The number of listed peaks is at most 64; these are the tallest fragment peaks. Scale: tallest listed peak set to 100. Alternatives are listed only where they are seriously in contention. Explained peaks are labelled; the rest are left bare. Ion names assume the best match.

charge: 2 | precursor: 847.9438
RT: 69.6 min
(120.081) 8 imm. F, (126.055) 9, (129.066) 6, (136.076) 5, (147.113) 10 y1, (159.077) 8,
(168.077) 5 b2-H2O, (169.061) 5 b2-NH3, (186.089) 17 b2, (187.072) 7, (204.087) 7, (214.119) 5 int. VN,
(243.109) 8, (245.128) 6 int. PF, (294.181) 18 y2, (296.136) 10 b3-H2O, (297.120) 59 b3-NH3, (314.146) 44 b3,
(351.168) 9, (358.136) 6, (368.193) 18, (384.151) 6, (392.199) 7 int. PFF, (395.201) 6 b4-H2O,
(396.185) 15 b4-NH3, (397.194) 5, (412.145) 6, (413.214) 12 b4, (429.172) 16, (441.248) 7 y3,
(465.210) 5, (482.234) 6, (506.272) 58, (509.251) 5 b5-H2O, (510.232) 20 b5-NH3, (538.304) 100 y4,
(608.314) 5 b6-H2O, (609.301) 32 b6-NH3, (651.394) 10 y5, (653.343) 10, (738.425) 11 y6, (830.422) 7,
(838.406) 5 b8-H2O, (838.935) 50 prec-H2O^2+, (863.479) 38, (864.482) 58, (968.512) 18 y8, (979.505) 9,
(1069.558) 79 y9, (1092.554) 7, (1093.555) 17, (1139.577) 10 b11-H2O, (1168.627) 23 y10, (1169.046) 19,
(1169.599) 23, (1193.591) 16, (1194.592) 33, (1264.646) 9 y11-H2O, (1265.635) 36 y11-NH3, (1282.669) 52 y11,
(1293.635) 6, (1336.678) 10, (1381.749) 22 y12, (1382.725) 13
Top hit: QGQVNVTETSLPFFK, near certain, 99%
Modifications: none
Intensity explained: 62%
Bonds covered: 12 of 14
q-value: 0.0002
Source protein: glucan 1,4-alpha-glucosidase (AO090003000321, Q2ULP9)
Residues: 365-379
Measured neutral mass: 1693.873 Da
Looks chimeric with: DAGNAATNDPLFPFSR [z=2] - b2 187.072, b4 358.136, b5 429.172, y4 506.272, y5 653.343, y7 863.479, y9 1092.554, y10 1193.591

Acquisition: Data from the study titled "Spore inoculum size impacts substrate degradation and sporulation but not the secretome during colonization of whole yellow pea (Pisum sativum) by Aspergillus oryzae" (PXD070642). Species in the dataset: Lathyrus oleraceus and Aspergillus oryzae RIB40. Sample conditions: material: aqueous extract of colonized pea; time: 7 days; medium: whole yellow pea (solid-state fermentation). Digestion enzyme: trypsin. The instrument was Orbitrap Exploris 480.